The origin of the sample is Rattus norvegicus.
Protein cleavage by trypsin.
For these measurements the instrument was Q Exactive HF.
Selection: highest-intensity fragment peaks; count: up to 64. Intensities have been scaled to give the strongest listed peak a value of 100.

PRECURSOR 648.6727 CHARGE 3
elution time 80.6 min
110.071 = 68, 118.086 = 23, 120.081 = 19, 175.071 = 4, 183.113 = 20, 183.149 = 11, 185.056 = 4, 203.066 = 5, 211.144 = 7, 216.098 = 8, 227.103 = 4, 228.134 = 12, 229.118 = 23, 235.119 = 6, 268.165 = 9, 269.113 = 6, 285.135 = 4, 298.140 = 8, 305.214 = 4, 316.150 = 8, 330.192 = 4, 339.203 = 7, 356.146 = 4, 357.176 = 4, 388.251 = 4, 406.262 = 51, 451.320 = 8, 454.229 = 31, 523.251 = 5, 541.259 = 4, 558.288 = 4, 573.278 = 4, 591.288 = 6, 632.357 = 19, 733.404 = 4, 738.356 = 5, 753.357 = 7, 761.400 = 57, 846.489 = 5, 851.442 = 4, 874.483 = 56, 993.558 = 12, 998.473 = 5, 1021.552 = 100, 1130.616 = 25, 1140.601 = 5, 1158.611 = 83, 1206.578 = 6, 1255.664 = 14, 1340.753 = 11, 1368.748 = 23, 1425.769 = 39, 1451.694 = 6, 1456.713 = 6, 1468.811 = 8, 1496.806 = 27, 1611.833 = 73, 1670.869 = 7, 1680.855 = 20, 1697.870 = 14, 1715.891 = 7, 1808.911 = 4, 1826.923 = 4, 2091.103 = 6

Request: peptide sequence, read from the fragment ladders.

The precursor ion at m/z 648.6727 carries charge 3+, so its neutral mass is 1942.996 Da.

Reading the b ions from the N-terminus, with a proton (1.007) as the start:
b1 406.262: +405.255 = T with the terminal +304.21
b3 632.357: +226.095 = a gap (could be E + P, in either order)
b4 761.400: +129.043 = E
b5 874.483: +113.083 = L/I
b6 1021.552: +147.069 = F
b7 1158.611: +137.059 = H
b8 1255.664: +97.053 = P
b9 1368.748: +113.084 = L/I
b10 1425.769: +57.021 = G
b11 1496.806: +71.037 = A
b12 1611.833: +115.027 = D
b14 1826.923: +215.090 = a gap (could be N + T, or Q + S, in either order)
Last b -> MH+ - H2O (whole peptide): 99.07 = V

Result: (+304.21)-T(226.095 Da)ELFHPLGAD(215.090 Da)V, incomplete where a mass is shown. Leu and Ile weigh the same, so both are written L.

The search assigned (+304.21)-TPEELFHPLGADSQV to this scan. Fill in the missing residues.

226.095: PE, 226.095 by calculation
215.090: SQ, 215.091 by calculation
Total: 1942.996 Da calculated, 1942.996 Da from the precursor.

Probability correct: 0.99
Fragment assignments: imm(H) at 110.071, y1 at 118.086, imm(F) at 120.081, internal DS-CO at 175.071, internal PL-CO at 183.149, internal DS-H2O at 185.056, internal DS at 203.066, internal PL at 211.144, internal SQ at 216.098, internal PE at 227.103, y2-H2O at 228.134, y2-NH3 at 229.118, internal HP at 235.119, internal PLG at 268.165, internal FH at 285.135, cleaved tag at 305.214, y3-NH3 at 316.150, internal PLGA at 339.203, internal PEE at 356.146, internal LGAD at 357.176, b1 at 406.262, internal PLGAD at 454.229, internal PLGADS at 541.259, b3 at 632.357, a4 at 733.404, internal PEELFH at 753.357, b4 at 761.400, a5 at 846.489, b5 at 874.483, a6 at 993.558, b6 at 1021.552, a7 at 1130.616, b7-H2O at 1140.601, b7 at 1158.611, b8 at 1255.664, a9 at 1340.753, b9 at 1368.748, b10 at 1425.769, a11 at 1468.811, b11 at 1496.806, b12 at 1611.833, b13-H2O at 1680.855, b14-H2O at 1808.911, b14 at 1826.923